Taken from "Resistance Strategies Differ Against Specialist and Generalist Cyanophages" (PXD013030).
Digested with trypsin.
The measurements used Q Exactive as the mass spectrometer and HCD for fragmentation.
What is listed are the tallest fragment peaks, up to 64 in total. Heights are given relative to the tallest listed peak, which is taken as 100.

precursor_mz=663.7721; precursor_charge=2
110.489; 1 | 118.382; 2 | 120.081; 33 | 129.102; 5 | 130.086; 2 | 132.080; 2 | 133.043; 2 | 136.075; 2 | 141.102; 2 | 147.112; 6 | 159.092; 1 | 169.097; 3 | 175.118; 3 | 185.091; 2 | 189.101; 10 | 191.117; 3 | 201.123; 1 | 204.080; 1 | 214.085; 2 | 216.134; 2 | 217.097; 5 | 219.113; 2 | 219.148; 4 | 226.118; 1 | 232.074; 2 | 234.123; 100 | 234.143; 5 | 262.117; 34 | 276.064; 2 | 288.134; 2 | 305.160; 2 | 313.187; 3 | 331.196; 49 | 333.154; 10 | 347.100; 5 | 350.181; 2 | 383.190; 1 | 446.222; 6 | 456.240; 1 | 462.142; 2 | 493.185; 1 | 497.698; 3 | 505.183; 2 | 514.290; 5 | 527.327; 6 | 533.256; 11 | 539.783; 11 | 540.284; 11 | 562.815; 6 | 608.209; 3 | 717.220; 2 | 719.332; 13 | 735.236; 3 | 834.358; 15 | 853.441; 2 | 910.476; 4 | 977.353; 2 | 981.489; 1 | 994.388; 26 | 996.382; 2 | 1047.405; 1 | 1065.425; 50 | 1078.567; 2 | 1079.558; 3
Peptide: (+57.02)-GFAC(+57.02)DWSDPSK
Confidence in the match: leaning, 65%
Peaks accounted for:
- 120.081: immonium F
- 129.102: y1-H2O
- 130.086: y1-NH3
- 133.043: immonium C(cam)
- 147.112: y1
- 159.092: immonium W
- 185.091: PS internal
- 191.117: FA-CO internal
- 204.080: AC(+57.02)-CO internal
- 216.134: y2-H2O
- 219.113: FA internal
- 232.074: AC(+57.02) internal
- 234.123: a2
- 234.143: y2
- 262.117: b2
- 276.064: C(+57.02)D internal
- 305.160: a3
- 313.187: y3-H2O
- 331.196: y3
- 333.154: b3
- 347.100: AC(+57.02)D internal
- 446.222: y4
- 462.142: C(+57.02)DW internal
- 493.185: b4
- 497.698: y8(2+)
- 533.256: y5
- 608.209: b5
- 719.332: y6
- 834.358: y7
- 977.353: y8-NH3
- 994.388: y8
- 1047.405: y9-H2O
- 1065.425: y9